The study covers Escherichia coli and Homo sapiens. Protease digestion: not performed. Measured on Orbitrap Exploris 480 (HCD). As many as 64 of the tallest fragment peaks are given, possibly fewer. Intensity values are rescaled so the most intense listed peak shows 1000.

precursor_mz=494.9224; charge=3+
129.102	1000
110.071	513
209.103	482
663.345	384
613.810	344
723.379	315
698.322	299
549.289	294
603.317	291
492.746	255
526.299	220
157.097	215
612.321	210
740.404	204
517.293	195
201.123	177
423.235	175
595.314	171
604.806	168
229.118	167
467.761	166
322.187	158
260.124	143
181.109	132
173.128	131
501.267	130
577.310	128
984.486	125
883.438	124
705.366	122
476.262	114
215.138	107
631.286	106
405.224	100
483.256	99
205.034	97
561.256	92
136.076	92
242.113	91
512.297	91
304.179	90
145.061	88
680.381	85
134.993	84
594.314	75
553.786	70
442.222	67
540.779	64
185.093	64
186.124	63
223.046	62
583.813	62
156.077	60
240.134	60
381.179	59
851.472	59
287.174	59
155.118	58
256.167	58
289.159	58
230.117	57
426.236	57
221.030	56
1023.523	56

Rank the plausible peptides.
HAITATQKTVDGPSG
Reliability: high
Also possible: none

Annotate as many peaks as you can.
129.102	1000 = unknown
110.071	513 = H immonium
209.103	482 = b2
663.345	384 = unknown
613.810	344 = unknown
723.379	315 = b7
698.322	299 = unknown
549.289	294 = unknown
603.317	291 = b12-H2O²⁺
492.746	255 = unknown
526.299	220 = b10²⁺
157.097	215 = PS-CO internal
612.321	210 = b12²⁺
740.404	204 = unknown
517.293	195 = b10-H2O²⁺
201.123	177 = TV internal
423.235	175 = b4
595.314	171 = b6
604.806	168 = unknown
229.118	167 = unknown
467.761	166 = b9-H2O²⁺
322.187	158 = b3
260.124	143 = y3
181.109	132 = a2
173.128	131 = TV-CO internal
501.267	130 = unknown
577.310	128 = b6-H2O
984.486	125 = unknown
883.438	124 = unknown
705.366	122 = b7-H2O
476.262	114 = b5-H2O
215.138	107 = IT internal
631.286	106 = unknown
405.224	100 = b4-H2O
483.256	99 = unknown
205.034	97 = unknown
561.256	92 = unknown
136.076	92 = unknown
242.113	91 = y3-H2O
512.297	91 = unknown
304.179	90 = b3-H2O
145.061	88 = y2-H2O
680.381	85 = unknown
134.993	84 = unknown
594.314	75 = unknown
553.786	70 = unknown
442.222	67 = unknown
540.779	64 = unknown
185.093	64 = PS internal
186.124	63 = unknown
223.046	62 = unknown
583.813	62 = b11²⁺
156.077	60 = unknown
240.134	60 = unknown
381.179	59 = unknown
851.472	59 = b8
287.174	59 = unknown
155.118	58 = unknown
256.167	58 = unknown
289.159	58 = b6-H2O²⁺
230.117	57 = unknown
426.236	57 = b8²⁺
221.030	56 = unknown
1023.523	56 = unknown

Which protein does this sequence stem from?
Glyceraldehyde-3-phosphate dehydrogenase (GAPDH, P04406, Homo sapiens), residues 179 to 193.

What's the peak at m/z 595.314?
Identity of m/z 595.314: b6 - the first 6 residues (HAITAT), charge 1+.

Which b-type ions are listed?
b2, b3, b4, b6, b7, b8, b10, b11 and b12.